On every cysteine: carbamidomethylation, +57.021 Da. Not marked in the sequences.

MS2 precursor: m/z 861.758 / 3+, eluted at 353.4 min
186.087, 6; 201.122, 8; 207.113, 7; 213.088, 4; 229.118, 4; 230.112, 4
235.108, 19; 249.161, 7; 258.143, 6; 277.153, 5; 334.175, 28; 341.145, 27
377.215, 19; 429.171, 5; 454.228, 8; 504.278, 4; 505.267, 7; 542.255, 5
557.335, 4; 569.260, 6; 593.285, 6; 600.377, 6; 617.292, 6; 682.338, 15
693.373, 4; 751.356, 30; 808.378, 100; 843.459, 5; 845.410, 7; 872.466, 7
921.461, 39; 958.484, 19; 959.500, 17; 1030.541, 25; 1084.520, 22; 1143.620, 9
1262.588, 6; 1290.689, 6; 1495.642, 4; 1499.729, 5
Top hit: LDPDQIYLLDAGGQYLGGTTDTTR
ID confidence: 90%
Chemical formula: C112H175N29O41
Calculated mass: 2582.2500 Da
Explained intensity: 73%
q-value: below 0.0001
Protein: Xaa-Pro aminopeptidase 1 (TRIADDRAFT_64367, B3SBN7)
Protein positions: 435-458
Order not shown by the fragments: L1-D2, P3-Q5, L9-Q14, G18-T19, T20-D21, T22-R24
Labelled peaks:
186.087, 6 <GQ internal>; 201.122, 8 <a2>; 207.113, 7 <none>; 213.088, 4 <DP internal>; 229.118, 4 <b2>; 230.112, 4 <none>
235.108, 19 <none>; 249.161, 7 <IY-CO internal>; 258.143, 6 <none>; 277.153, 5 <IY internal>; 334.175, 28 <YLG internal>; 341.145, 27 <PDQ internal>
377.215, 19 <y3>; 429.171, 5 <none>; 454.228, 8 <PDQI internal>; 504.278, 4 <none>; 505.267, 7 <YLLD internal>; 542.255, 5 <none>
557.335, 4 <none>; 569.260, 6 <b5>; 593.285, 6 <y5>; 600.377, 6 <none>; 617.292, 6 <PDQIY internal>; 682.338, 15 <b6>
693.373, 4 <none>; 751.356, 30 <y7>; 808.378, 100 <y8>; 843.459, 5 <none>; 845.410, 7 <b7>; 872.466, 7 <none>
921.461, 39 <y9>; 958.484, 19 <b8>; 959.500, 17 <none>; 1030.541, 25 <none>; 1084.520, 22 <y10>; 1143.620, 9 <none>
1262.588, 6 <none>; 1290.689, 6 <none>; 1495.642, 4 <y15-NH3>; 1499.729, 5 <b14>

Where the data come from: The sample analysed here came from Trichoplax sp. H2. Recorded for this sample: material: whole animals. Protein digestion was performed with trypsin. Mass spectrometer Q Exactive, fragmentation HCD.